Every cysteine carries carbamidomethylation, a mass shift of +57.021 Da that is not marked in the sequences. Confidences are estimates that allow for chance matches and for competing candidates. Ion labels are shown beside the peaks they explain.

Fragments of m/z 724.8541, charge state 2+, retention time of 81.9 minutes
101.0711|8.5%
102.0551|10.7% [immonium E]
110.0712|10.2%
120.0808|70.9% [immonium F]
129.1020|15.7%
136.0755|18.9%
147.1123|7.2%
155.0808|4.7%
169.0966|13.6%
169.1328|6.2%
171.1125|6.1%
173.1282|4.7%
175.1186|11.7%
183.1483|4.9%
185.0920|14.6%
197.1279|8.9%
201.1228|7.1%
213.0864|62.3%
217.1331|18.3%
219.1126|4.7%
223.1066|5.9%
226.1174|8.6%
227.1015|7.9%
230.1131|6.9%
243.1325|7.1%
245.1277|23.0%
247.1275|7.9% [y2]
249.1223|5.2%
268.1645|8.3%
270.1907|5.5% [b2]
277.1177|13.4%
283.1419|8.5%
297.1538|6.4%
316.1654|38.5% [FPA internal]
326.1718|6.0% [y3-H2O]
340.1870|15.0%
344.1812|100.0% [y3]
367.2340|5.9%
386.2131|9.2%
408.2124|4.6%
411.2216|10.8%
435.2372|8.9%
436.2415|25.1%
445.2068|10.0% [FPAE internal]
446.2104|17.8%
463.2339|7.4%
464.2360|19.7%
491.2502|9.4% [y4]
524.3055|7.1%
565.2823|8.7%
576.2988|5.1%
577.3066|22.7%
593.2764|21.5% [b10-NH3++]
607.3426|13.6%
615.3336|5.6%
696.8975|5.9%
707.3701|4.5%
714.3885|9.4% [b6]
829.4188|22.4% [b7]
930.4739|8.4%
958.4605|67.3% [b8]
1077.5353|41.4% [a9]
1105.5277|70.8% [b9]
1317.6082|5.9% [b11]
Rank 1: LRFPAEDEFPDL
Confidence in the match: confident, 99%
Modified residues: none; Molecular formula: C67H97N15O21; Precursor error: -3.2 ppm; Share of listed intensity explained: 48%; Protein match: Creatine kinase B-type (CKB, P12277); Location: 12-23; Precursor neutral mass: 1447.694 Da; Stretches of unproven order: L1-R2, F3-E6

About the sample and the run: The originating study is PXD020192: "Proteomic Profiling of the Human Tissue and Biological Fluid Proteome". Taxon: Homo sapiens. Sample conditions: material: frontal cortex; clinical group: normal. The protease used was trypsin. MS instrument: Q Exactive HF | fragmentation: HCD.